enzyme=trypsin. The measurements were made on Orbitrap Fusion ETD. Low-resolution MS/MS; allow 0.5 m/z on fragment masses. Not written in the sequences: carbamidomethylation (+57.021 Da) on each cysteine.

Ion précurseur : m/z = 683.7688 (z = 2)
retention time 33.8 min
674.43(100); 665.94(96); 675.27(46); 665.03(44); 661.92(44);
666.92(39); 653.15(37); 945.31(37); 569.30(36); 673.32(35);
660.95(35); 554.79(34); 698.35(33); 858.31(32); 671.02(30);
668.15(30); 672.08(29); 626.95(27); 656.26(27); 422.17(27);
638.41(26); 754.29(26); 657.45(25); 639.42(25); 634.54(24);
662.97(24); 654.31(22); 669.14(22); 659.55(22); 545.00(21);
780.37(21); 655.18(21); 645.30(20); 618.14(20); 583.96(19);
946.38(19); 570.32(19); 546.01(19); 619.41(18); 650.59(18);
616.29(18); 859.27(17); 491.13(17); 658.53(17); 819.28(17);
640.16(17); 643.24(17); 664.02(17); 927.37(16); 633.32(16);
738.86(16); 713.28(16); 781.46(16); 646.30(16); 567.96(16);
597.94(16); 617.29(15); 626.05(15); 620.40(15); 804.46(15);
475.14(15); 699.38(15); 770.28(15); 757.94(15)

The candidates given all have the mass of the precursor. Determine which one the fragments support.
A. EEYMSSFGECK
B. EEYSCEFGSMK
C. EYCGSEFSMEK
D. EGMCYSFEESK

Choose B, EEYSCEFGSMK. b and y ion matches: 5 for A, 8 for B, 2 for C and 2 for D.

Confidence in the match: 0.99
Fragment matches: b(3) or y(4) (422.17); b(4)-18 (491.13); y(9)^2+ (554.79); y(5) (569.30); y(10)^2+ (619.41); precursor-18^2+ (674.43); y(6) (698.35); y(6) M+1 (699.38); y(7) (858.31); y(7) M+1 (859.27); y(8)-18 or b(7)-18 (927.37); y(8) or b(7) (945.31)